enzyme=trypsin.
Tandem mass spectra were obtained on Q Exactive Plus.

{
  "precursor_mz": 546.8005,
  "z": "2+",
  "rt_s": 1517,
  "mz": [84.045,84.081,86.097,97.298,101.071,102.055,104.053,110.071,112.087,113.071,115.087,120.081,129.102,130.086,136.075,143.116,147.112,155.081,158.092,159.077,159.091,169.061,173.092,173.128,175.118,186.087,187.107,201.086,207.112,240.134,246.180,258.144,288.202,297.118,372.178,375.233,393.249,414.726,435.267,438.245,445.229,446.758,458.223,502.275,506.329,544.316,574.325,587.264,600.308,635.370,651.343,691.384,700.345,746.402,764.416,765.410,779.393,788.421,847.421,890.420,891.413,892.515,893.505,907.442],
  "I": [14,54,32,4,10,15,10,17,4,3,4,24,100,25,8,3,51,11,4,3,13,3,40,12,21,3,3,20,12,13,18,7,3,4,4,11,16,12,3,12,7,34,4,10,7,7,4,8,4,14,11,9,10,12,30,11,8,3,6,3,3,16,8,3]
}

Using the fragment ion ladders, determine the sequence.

From precursor m/z 546.8005 and charge 2+, the neutral mass comes to 1091.586 Da.

y series from the C-terminal end, starting value H2O + H+ (19.018):
y1 147.112: +128.094 = K
y2 246.180: +99.068 = V
y3 393.249: +147.069 = F
y4 506.329: +113.080 = L/I
y5 635.370: +129.041 = E
y6 764.416: +129.046 = E
y7 892.515: +128.099 = K
From the final y ion to the full peptide (MH+): 200.08 = possibly A + E

Here is the b series, read from the N-terminus and starting from a proton (1.007):
b2 201.086: +200.079 = possibly A + E
b4 458.223: +257.137 = possibly E + K, or R + T
b5 587.264: +129.041 = E
b6 700.345: +113.081 = L/I
b7 847.421: +147.076 = F
The whole peptide (MH+ - H2O) lies 227.16 above the last b ion, matching possibly K + V

Result: <200.079>KEELFVK, incomplete where a mass is shown. Leu and Ile weigh the same, so both are written L.

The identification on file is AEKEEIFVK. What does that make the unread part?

AE accounts for the 200.079 gap (calc. 200.080).
Its calculated mass is 1091.586 Da, and the precursor gives 1091.586.

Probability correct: 0.99
Fragment assignments: 84.045 is imm. E-18, 84.081 is imm. K-17, 86.097 is imm. L/I, 102.055 is imm. E, 120.081 is imm. F, 129.102 is y1-18, 130.086 is y1-17, 147.112 is y1, 173.092 is a2, 201.086 is b2, 240.134 is internal-EK-18, 246.180 is y2, 258.144 is internal-EK, 372.178 is internal-EEI, 393.249 is y3, 438.245 is y7-17(2+), 446.758 is y7(2+), 458.223 is b4, 502.275 is y8-18(2+), 506.329 is y4, 587.264 is b5, 635.370 is y5, 700.345 is b6, 746.402 is y6-18, 764.416 is y6, 847.421 is b7, 892.515 is y7